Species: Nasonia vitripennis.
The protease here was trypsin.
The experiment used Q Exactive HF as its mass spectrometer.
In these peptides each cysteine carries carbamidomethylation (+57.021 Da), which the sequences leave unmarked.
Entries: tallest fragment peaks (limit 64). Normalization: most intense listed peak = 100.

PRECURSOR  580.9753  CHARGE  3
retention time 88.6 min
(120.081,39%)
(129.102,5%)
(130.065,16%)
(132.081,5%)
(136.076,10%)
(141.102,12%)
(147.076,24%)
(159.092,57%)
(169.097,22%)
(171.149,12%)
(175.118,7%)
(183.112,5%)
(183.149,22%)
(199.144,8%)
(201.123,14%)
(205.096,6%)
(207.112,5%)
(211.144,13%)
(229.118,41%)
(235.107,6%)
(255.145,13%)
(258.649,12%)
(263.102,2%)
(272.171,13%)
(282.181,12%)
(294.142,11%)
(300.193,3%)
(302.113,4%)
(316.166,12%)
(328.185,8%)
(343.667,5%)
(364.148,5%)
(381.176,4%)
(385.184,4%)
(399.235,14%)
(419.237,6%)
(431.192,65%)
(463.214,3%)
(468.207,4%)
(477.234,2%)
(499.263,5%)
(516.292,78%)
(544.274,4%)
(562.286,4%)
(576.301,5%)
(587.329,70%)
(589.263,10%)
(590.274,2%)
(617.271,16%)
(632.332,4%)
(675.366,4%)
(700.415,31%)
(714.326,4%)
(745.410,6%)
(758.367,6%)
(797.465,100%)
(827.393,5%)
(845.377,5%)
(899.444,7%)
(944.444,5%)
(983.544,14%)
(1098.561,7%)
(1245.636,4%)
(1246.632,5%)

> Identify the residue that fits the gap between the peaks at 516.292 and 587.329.
They sit 71.037 apart, and that matches alanine (A) (residue mass 71.037).

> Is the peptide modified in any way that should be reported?
Negative.

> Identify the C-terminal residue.
Arginine (R).

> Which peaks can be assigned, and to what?
120.081 immonium F | 141.102 int. PA-CO | 159.092 immonium W | 169.097 int. PA | 175.118 y1 | 183.149 int. PI-CO | 201.123 a2 | 211.144 int. PI | 229.118 b2 | 235.107 int. FD-CO | 255.145 y2-NH3 | 258.649 y4++ | 263.102 int. FD | 272.171 y2 | 282.181 int. PIA | 300.193 a3 | 302.113 int. DW | 316.166 int. PAF | 328.185 b3 | 399.235 y7++ | 419.237 y3 | 431.192 int. PAFD | 499.263 y4-NH3 | 516.292 y4 | 587.329 y5 | 617.271 int. PAFDW | 700.415 y6 | 714.326 int. PAFDWP | 758.367 b7 | 797.465 y7 | 944.444 b8 | 983.544 y8 | 1098.561 y9 | 1245.636 y10 | 1246.632 y10 isotope

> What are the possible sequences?
1) IDVPAFDWPIAPFPR (near certain)

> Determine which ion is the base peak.
The signal at m/z 797.465 is annotated y7: the last 7 residues (PIAPFPR), charge 1+.

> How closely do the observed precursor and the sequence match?
The error is +0.3 ppm relative to the theoretical m/z of 580.9751.

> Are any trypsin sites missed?
Zero missed sites.

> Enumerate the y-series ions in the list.
y1, y2, y3, y4, y5, y6, y7, y8, y9 and y10.